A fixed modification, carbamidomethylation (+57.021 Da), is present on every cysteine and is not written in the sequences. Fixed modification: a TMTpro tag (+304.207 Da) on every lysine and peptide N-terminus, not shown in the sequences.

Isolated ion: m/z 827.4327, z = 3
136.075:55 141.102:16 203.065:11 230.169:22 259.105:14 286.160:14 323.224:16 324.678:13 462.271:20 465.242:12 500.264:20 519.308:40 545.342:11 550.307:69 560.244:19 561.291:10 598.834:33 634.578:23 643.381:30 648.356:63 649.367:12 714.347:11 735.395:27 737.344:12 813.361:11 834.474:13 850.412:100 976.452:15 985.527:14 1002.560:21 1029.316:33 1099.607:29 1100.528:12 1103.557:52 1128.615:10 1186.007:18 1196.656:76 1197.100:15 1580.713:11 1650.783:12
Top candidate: DVESDLASYPPPAVSSSLVSR - 90%
Mods: only the fixed ones; Precursor error: -0.2 ppm; Cleavages seen: 8 of 20; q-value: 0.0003; Protein match: Protein bassoon (BSN, Q9UPA5); Position in protein: 3380-3400; Taxon: Homo sapiens; Precursor neutral mass: 2479.276 Da; Residues whose order the peaks leave open: D1-V2, L6-Y9, P12-A13, V14-R21
Peak labels: 850.412 b5, 1196.656 y12, 550.307 y11++, 648.356 b3, 136.075 Y immonium, 1103.557 b8-H2O, 519.308 b2, 598.834 y12++, 1099.607 y11, 735.395 b4, 1002.560 y10, 462.271 internal PPPAV, 985.527 y10-NH3, 834.474 y8, 203.065 internal SD

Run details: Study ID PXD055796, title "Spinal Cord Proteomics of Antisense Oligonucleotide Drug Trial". Source organism: Homo sapiens. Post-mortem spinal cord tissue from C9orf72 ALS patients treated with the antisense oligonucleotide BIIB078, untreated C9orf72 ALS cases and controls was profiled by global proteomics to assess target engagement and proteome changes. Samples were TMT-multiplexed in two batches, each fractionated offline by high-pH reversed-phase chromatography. For digestion, trypsin was used. Note that the data were acquired on Orbitrap Astral with HCD fragmentation.